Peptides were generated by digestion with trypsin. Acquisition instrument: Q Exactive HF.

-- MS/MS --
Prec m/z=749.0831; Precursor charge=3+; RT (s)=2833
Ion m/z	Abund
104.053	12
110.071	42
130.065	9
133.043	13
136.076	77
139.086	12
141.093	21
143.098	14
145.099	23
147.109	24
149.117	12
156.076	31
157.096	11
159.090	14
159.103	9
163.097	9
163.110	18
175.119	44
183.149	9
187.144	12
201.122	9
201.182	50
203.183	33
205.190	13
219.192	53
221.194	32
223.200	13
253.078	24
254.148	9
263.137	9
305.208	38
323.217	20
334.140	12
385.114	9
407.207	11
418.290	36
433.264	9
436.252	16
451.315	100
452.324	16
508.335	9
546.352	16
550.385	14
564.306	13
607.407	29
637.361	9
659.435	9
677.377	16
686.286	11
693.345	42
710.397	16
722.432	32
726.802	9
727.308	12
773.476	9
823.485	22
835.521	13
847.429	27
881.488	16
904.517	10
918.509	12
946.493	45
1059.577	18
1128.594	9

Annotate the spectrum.
mz,ion
451.315,y1 +K(itraq8)
550.385,y2 +V
607.407,y3 +G
722.432,y4 +D
835.521,y5 +L
436.252,b1 +(itraq8)-M
564.306,b2 +Q
693.345,b3 +E
847.429,b5 +PG
946.493,b6 +V
1059.577,b7 +I
1128.594,b8-H2O
254.148,internal PGV
104.053,Imm-M
136.076,Imm-Y

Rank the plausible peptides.
(itraq8)-MQEPGVISYTLDGVK(itraq8) (confidence 99%)

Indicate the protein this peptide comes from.
Cold shock domain-containing protein E1 (C7M84_016782, A0A423SM27), residues 604 to 618; number of other genes with the same peptide: 1.

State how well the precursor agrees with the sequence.
That is an error of -0.5 ppm, since the calculated m/z is 749.0835.

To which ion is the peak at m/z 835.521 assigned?
The ion at m/z 835.521 is y5, corresponding to the last 5 residues (LDGVK), charge 1+.

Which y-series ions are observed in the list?
y1, y2, y3, y4 and y5.